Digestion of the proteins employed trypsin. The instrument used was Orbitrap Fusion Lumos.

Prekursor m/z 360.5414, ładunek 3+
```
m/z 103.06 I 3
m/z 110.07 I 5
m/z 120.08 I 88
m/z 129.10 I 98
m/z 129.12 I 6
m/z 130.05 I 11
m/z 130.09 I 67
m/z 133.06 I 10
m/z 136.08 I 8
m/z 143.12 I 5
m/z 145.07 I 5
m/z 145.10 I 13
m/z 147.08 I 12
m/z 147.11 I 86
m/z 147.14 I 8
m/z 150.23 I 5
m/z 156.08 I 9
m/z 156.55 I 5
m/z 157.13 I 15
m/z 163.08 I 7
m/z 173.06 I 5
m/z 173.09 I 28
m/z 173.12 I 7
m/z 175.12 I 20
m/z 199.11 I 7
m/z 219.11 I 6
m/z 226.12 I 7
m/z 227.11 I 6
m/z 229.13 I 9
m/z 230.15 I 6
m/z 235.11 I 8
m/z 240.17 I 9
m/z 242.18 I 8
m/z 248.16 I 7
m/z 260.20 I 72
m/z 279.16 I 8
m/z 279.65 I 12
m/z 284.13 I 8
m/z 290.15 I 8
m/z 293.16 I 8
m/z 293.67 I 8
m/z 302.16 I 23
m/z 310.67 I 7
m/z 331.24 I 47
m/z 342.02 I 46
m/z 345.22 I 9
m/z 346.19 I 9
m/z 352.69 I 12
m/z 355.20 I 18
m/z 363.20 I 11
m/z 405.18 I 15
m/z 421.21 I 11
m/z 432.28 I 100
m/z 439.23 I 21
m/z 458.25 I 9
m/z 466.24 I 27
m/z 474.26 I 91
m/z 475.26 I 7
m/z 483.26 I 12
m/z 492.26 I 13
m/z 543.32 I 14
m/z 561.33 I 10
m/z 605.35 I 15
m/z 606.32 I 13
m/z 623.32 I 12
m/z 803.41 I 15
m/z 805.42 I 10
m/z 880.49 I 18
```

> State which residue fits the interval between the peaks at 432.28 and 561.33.
They sit 129.05 apart, and that matches glutamate (E) (residue mass 129.04).

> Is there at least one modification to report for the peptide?
Nope.

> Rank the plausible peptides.
1. KKDFETALK: 0.99

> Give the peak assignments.
y1 +K = 147.11, y2 +L = 260.20, y3 +A = 331.24, y4 +T = 432.28, y5 +E = 561.33, b2(2+) +KK = 129.10, y1-17 = 130.09, y5-18 = 543.32, y6-17(2+) = 346.19, y7-18 = 805.42, b2-17 = 240.17, b3-17 = 355.20, b7-17 = 803.41, b8-18(2+) = 458.25, internal-TA-28 = 145.10, internal-TA = 173.09, immonium F = 120.08

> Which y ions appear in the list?
y1, y2, y3, y4 and y5.